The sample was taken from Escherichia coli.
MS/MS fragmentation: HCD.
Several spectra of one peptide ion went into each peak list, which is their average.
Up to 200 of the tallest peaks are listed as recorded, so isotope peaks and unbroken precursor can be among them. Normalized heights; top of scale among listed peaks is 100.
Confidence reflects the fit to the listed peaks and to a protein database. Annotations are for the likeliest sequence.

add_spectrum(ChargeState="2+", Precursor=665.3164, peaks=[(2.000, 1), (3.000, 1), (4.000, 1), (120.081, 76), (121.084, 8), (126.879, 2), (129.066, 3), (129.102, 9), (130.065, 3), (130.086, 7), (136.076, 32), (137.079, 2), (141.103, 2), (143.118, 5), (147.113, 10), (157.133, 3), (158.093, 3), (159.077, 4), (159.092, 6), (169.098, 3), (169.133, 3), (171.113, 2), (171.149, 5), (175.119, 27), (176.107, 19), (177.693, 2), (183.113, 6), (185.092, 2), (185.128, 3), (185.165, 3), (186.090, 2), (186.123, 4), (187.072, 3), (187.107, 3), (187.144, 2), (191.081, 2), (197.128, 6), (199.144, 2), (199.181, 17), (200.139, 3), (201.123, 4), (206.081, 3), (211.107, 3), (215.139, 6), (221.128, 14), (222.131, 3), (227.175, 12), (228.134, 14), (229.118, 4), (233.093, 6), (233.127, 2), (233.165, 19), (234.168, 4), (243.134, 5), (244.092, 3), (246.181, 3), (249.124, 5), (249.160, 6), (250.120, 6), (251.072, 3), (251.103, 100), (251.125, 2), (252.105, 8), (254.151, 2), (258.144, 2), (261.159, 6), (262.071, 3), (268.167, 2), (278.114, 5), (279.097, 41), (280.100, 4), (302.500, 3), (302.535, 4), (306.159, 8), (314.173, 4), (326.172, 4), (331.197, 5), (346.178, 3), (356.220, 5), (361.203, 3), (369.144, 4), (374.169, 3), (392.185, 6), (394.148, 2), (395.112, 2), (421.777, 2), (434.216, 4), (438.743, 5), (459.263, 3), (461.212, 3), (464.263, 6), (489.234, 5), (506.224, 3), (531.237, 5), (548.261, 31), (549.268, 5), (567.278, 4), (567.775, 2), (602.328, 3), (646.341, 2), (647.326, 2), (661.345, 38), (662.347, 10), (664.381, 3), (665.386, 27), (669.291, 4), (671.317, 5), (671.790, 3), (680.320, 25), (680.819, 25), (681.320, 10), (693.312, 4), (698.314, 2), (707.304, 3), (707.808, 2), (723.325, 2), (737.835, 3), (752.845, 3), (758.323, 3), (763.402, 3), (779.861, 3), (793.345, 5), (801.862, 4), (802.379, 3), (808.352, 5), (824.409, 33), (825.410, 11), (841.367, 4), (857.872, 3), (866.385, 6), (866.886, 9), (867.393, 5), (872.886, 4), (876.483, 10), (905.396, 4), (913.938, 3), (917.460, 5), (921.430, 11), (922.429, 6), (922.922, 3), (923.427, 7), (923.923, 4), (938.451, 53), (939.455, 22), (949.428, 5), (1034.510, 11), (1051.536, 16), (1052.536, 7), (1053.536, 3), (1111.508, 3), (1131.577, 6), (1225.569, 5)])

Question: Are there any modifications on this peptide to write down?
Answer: None to report.

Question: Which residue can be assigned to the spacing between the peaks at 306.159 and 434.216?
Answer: The spacing of 128.057 matches glutamine (Q), whose residue mass is 128.059.

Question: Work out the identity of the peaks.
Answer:
251.103: a2
938.451: y7
279.097: b2
661.345: y5
824.409: y6
136.076: immonium Y
548.261: y4
175.119: y1
939.455: y7 13C
1051.536: y8
228.134: int LN
921.430: y7-NH3
1034.510: y8-NH3
825.410: y6 13C
662.347: y5 13C
252.105: a2 13C
306.159: y2
1052.536: y8 13C
250.120: int NY-CO
392.185: b3
922.429: y7-NH3 13C
531.237: y4-NH3
278.114: int NY
549.268: y4 13C
434.216: y3
280.100: b2 13C
669.291: b5
158.093: y1-NH3
1053.536: y8 13C2
506.224: b4
461.212: y7-NH3^2
200.139: int LN-CO
374.169: b3-H2O
251.125: int NY-CO 13C
137.079: immonium Y 13C

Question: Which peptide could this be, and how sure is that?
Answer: DYLNYLNQMR
How sure: almost certain

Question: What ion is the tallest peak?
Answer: The peak at m/z 251.103 is the ion a2, which here means the first 2 residues (DY), charge 1+, minus CO.

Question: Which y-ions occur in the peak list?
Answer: y1, y2, y3, y4, y5, y6, y7 and y8.

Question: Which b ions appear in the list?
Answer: b2, b3, b4 and b5.

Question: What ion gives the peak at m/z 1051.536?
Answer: Peak at m/z 1051.536, assigned y8: the last 8 residues (LNYLNQMR), charge 1+.